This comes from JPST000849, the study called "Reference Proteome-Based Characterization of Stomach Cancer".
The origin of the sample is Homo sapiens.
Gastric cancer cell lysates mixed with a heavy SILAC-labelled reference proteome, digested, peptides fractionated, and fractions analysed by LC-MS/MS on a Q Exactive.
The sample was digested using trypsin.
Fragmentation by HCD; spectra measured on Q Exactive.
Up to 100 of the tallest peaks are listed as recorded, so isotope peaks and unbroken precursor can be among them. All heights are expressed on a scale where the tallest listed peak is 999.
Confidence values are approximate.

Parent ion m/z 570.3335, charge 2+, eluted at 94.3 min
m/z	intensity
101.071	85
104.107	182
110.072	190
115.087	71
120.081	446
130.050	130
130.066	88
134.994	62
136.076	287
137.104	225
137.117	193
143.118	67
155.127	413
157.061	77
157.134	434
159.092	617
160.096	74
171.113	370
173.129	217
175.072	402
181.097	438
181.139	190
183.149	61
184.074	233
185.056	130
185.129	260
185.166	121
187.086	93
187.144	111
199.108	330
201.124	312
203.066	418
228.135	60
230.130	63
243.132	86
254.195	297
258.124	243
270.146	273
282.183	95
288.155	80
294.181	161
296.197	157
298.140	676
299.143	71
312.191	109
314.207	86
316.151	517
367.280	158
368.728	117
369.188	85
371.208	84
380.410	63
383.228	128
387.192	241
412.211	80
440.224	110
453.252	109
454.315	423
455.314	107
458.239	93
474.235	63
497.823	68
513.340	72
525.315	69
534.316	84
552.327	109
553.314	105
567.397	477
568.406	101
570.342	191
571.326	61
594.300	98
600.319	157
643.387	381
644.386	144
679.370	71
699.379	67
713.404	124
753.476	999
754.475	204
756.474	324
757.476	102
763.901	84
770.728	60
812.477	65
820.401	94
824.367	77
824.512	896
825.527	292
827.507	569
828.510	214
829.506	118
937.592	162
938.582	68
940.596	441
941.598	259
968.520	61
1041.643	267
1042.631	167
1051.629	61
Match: DSLAWLSLVK(+8)
Assignment confidence: secure
Elemental formula: C47[13C]6H86N10[15N]2O15; Calculated mass: 1138.6478 Da; Matched intensity: 40%; Backbone bonds with an ion: 8 of 9; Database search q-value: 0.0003; Protein match: Deoxyribose-phosphate aldolase (DERA, Q9Y315); Location: 264-273
Fragment matches: y_1 at 155.127; y_2 at 254.195; y_3 at 367.280; y_4 at 454.315; y_5 at 567.397; y_6 at 753.476; y_7 at 824.512; y_8 at 937.592; b_2 at 203.066; b_3 at 316.151; b_4 at 387.192; y_1-H2O at 137.117; y_6-NH3 2+ at 368.728; b_2-H2O at 185.056; b_3-H2O at 298.140; a_2 at 175.072; a_3 at 288.155; internal LSL-H2O at 296.197; internal LSL at 314.207; internal LAW at 371.208; internal SLAW at 458.239; imm. W at 159.092; imm. W isotope at 160.096; b_3-H2O isotope at 299.143; y_4 isotope at 455.314; y_6 isotope at 754.475